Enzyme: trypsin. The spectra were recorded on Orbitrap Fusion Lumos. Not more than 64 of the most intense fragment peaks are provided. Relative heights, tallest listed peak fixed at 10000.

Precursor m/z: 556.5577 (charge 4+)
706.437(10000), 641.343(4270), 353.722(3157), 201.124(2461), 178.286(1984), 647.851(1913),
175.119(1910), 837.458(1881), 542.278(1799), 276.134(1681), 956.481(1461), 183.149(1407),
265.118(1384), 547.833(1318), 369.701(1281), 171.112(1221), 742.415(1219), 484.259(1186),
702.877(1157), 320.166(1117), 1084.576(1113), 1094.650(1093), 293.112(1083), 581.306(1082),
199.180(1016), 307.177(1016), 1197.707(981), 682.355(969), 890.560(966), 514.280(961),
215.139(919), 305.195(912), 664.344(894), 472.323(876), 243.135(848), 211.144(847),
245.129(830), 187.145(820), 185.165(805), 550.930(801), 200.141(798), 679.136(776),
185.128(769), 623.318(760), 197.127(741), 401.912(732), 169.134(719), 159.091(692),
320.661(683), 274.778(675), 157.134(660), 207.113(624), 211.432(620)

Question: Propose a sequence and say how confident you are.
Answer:
- GVTHFVPVYEGFALPHAILR | 99%

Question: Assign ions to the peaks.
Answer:
| m/z | ion |
|---|---|
| 157.134 | internal-AL-CO |
| 169.134 | internal-VP-CO |
| 175.119 | y(1)+ |
| 183.149 | internal-LP-CO |
| 185.128 | internal-AL |
| 197.127 | internal-VP |
| 201.124 | internal-VT |
| 211.144 | internal-LP |
| 265.118 | internal-YE-CO |
| 276.134 | internal-GFA |
| 293.112 | internal-YE |
| 305.195 | y(5)++ |
| 353.722 | y(6)++ |
| 369.701 | b(7)++ |
| 472.323 | y(4)+ |
| 514.280 | a(5)+ |
| 542.278 | b(5)+ |
| 547.833 | y(10)++ |
| 641.343 | b(6)+ |
| 706.437 | y(6)+ |
| 837.458 | b(8)+ |
| 890.560 | y(8)+ |
| 1094.650 | y(10)+ |

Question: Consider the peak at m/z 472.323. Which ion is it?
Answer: The peak at m/z 472.323 is the ion y(4)+, which here means the last 4 residues (AILR), charge 1+.

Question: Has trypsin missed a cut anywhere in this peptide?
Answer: Missed sites: 0.

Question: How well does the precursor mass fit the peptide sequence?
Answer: The error is +0.7 ppm, given a calculated m/z of 556.5573.